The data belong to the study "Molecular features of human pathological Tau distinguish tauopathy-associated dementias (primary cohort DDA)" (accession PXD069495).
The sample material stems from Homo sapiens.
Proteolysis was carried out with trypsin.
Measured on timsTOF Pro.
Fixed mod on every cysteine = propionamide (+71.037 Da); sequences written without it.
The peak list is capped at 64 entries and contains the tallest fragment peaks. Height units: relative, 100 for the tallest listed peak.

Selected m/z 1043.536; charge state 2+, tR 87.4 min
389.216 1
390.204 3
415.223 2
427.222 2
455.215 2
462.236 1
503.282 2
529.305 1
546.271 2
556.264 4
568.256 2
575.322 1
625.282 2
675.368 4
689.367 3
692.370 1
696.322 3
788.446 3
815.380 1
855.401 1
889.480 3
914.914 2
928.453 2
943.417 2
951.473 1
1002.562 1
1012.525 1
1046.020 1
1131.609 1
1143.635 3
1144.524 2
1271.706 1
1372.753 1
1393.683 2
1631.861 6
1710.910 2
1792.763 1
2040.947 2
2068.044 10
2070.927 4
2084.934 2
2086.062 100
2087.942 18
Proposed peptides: {"[Gln->pyro-Glu]-QTEITSATQNQLLFHMLK": "high"}
Chemical formula: C92H148N24O29S
Cleavages seen: 7 of 17
From protein: Kinesin-like protein KIF21A (KIF21A, Q7Z4S6)
Residues: 1071-1088
Order not shown by the fragments: Q1-I4, S6-A7, N10-L12, F14-K18
Peak annotations:
389.216 1 ?
390.204 3 ?
415.223 2 ?
427.222 2 a4
455.215 2 b4
462.236 1 ?
503.282 2 ?
529.305 1 ?
546.271 2 ?
556.264 4 b5
568.256 2 ?
575.322 1 ?
625.282 2 b6-H2O
675.368 4 y5
689.367 3 ?
692.370 1 ?
696.322 3 b7-H2O
788.446 3 y6
815.380 1 b8
855.401 1 ?
889.480 3 ?
914.914 2 ?
928.453 2 ?
943.417 2 ?
951.473 1 ?
1002.562 1 ?
1012.525 1 ?
1046.020 1 ?
1131.609 1 ?
1143.635 3 y9
1144.524 2 ?
1271.706 1 y10
1372.753 1 y11
1393.683 2 b13-H2O
1631.861 6 y14
1710.910 2 ?
1792.763 1 ?
2040.947 2 ?
2068.044 10 ?
2070.927 4 ?
2084.934 2 ?
2086.062 100 prec
2087.942 18 ?